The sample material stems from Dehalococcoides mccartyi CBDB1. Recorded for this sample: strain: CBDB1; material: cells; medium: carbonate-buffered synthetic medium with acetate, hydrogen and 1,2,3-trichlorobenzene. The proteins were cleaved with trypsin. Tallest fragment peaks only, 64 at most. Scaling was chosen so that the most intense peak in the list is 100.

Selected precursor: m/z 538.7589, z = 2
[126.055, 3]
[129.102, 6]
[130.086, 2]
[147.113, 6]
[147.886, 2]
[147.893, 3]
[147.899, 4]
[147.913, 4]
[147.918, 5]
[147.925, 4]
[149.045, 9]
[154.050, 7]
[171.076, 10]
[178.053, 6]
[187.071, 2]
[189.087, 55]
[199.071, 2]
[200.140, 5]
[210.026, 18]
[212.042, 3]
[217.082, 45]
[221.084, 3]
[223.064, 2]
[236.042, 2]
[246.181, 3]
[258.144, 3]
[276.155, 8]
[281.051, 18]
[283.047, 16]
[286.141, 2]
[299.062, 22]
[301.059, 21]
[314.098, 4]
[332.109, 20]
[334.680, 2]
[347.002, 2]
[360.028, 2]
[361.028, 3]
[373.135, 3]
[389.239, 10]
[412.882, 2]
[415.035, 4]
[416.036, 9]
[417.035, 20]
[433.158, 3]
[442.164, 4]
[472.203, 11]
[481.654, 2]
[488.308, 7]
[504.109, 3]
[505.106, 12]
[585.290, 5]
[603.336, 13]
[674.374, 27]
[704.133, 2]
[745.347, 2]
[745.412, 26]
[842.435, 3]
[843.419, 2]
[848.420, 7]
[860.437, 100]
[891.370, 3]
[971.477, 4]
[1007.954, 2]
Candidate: SEDAADVIEK (prob. 0.99)
Theoretical neutral mass: 1075.5033 Da; Intensity explained: 56%; Bond coverage: 8 of 9; Taxon: Dehalococcoides mccartyi; Neutral mass: 1075.503 Da
Assignments:
[126.055, 3] ?
[129.102, 6] y1-18
[130.086, 2] y1-17
[147.113, 6] y1
[147.886, 2] ?
[147.893, 3] ?
[147.899, 4] ?
[147.913, 4] ?
[147.918, 5] ?
[147.925, 4] ?
[149.045, 9] ?
[154.050, 7] ?
[171.076, 10] ?
[178.053, 6] ?
[187.071, 2] DA internal
[189.087, 55] a2
[199.071, 2] b2-18
[200.140, 5] ?
[210.026, 18] ?
[212.042, 3] ?
[217.082, 45] b2
[221.084, 3] ?
[223.064, 2] ?
[236.042, 2] ?
[246.181, 3] ?
[258.144, 3] y2-18
[276.155, 8] y2
[281.051, 18] ?
[283.047, 16] ?
[286.141, 2] ADV internal
[299.062, 22] ?
[301.059, 21] ?
[314.098, 4] b3-18
[332.109, 20] b3
[334.680, 2] ?
[347.002, 2] ?
[360.028, 2] ?
[361.028, 3] ?
[373.135, 3] DAAD internal
[389.239, 10] y3
[412.882, 2] ?
[415.035, 4] ?
[416.036, 9] ?
[417.035, 20] ?
[433.158, 3] ?
[442.164, 4] ?
[472.203, 11] ?
[481.654, 2] ?
[488.308, 7] y4
[504.109, 3] ?
[505.106, 12] ?
[585.290, 5] ?
[603.336, 13] y5
[674.374, 27] y6
[704.133, 2] ?
[745.347, 2] ?
[745.412, 26] y7
[842.435, 3] ?
[843.419, 2] ?
[848.420, 7] ?
[860.437, 100] y8
[891.370, 3] ?
[971.477, 4] y9-18
[1007.954, 2] ?